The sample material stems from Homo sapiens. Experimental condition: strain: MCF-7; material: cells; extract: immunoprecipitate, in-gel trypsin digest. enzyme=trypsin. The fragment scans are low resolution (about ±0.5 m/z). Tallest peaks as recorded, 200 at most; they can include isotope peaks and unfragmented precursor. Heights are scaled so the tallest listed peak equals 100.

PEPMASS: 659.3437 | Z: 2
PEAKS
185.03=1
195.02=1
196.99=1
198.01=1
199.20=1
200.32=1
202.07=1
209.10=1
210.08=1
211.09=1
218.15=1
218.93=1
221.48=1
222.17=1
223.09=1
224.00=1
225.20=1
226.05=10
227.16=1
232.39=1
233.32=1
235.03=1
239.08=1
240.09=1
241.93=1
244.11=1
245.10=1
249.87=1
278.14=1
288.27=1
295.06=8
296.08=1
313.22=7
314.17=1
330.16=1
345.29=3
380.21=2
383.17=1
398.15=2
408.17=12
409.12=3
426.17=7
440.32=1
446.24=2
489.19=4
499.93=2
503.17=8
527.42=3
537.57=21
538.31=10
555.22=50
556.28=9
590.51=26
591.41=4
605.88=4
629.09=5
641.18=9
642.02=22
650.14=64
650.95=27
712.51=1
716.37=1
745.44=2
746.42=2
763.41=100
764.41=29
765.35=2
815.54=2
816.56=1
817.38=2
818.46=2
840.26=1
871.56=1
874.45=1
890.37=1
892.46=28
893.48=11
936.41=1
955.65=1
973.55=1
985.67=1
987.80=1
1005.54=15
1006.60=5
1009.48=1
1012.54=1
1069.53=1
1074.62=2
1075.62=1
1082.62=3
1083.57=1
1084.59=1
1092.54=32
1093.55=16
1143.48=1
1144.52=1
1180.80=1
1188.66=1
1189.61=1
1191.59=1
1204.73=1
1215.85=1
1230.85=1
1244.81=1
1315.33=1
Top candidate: [Delta:H(2)C(2)]-AQSLEPYGTGLR, probability 75%
Marked peaks:
b2: 226.05
b3-H2O: 295.06
b3: 313.22
y3: 345.29
b4-H2O: 408.17
b4: 426.17
b5-NH3: 538.31
b5: 555.22
b5 M+1: 556.28
p-H2O++: 650.14
y7-H2O: 745.44
y7: 763.41
y7 M+1: 764.41
b7: 815.54
b7 M+1: 816.56
y8: 892.46
y8 M+1: 893.48
y9: 1005.54
y9 M+1: 1006.60
y10-H2O: 1074.62
y10-H2O M+1: 1075.62
y10: 1092.54
y10 M+1: 1093.55